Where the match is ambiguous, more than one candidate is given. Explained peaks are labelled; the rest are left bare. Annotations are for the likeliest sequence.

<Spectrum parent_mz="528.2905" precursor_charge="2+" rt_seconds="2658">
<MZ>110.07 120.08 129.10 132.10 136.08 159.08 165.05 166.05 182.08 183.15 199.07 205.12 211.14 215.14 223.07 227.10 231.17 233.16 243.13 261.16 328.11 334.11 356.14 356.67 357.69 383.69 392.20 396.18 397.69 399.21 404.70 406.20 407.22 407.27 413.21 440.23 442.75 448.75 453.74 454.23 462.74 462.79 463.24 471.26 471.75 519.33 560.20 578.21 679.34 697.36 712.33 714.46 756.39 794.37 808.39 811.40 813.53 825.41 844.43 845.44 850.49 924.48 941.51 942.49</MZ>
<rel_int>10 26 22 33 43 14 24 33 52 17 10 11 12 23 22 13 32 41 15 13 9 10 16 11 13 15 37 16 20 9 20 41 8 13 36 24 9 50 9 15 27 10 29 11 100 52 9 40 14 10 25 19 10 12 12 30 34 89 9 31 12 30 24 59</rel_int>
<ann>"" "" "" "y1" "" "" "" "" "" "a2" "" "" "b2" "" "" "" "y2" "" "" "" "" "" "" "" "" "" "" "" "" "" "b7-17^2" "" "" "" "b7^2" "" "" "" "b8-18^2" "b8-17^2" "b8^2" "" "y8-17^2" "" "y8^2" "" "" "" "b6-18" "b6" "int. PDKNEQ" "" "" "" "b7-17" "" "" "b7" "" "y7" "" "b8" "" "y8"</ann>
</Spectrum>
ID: LPDKNEQVL
ID confidence: confident, 99%
Mods: none
Molecular formula: C46H78N12O16
Calculated monoisotopic mass: 1054.5659 Da
Error: +0.5 ppm
Share of listed intensity explained: 39%
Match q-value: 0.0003
From protein: DNA excision repair protein ERCC-6 (ERCC6, Q03468)
Protein positions: 756-764
Taxon: Homo sapiens
Order not fixed by the main ion series: D3-E6

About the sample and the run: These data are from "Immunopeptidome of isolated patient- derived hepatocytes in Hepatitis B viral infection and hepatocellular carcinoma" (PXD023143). Sample origin: Homo sapiens. The sample: extract: HLA-I bound peptides (immunoprecipitation). Digestion protocol: none (no protease). The instrument in this experiment was Orbitrap Fusion Lumos; ions were fragmented by HCD.